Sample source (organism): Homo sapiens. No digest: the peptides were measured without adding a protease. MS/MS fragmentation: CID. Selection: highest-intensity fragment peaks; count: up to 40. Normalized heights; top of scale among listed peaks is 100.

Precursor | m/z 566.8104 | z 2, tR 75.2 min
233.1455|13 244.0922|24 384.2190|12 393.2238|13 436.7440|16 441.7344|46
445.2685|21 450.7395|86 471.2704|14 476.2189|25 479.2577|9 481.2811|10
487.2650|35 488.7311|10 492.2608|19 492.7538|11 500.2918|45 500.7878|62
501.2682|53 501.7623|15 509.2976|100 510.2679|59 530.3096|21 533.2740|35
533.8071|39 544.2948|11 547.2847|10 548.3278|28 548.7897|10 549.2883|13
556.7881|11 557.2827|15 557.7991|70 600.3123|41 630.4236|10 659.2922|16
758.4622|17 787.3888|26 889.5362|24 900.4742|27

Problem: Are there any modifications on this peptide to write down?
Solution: No.

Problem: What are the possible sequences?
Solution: DQMQRKLTL
Reliability: 99%

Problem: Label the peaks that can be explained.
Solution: {"244.0922": "b2", "441.7344": "b7-H2O^2+", "445.2685": "y7^2+", "450.7395": "b7^2+", "492.2608": "b8-H2O^2+", "492.7538": "b8-NH3^2+", "500.2918": "y8-H2O^2+", "500.7878": "y8-NH3^2+", "501.2682": "b8^2+", "509.2976": "y8^2+", "557.7991": "precursor-H2O^2+", "630.4236": "y5", "659.2922": "b5", "787.3888": "b6", "889.5362": "y7", "900.4742": "b7"}